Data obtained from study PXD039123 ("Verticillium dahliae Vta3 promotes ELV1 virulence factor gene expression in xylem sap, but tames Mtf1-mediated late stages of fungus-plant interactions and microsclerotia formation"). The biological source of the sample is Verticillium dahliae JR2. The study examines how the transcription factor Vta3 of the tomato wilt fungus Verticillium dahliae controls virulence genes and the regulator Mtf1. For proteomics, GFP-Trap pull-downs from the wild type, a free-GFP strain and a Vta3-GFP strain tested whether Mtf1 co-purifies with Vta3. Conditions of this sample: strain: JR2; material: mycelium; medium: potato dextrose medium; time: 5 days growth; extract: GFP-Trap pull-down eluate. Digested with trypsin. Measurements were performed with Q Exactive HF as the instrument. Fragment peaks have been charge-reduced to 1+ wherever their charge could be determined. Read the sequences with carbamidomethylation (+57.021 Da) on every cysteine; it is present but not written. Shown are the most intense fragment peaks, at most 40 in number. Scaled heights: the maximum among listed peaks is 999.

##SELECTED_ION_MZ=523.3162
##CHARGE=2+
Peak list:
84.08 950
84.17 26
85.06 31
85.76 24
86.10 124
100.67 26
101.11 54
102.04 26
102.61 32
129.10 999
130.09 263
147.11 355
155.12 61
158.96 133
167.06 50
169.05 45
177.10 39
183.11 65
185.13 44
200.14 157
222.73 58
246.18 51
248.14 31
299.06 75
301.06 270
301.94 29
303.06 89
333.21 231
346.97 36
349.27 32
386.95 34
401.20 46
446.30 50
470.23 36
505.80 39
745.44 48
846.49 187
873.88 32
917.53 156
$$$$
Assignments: y1 +K at 147.11 | y2 +V at 246.18 | y3 +S at 333.21 | y4 +I at 446.30 | y7 +GEI at 745.44 | y8 +T at 846.49 | y9 +A at 917.53 | b2 +KA at 200.14 | y1-H2O at 129.10 | y1-NH3 at 130.09 | b2-NH3 at 183.11 | b5-NH3 at 470.23 | a1 at 101.11 | int(TGEI) at 401.20 | K-NH3 immonium at 84.08 | L/I immonium at 86.10
Ranking:
* KATGEIISVK [0.99]
Molecular formula: C46H84N12O15; Matched intensity: 75%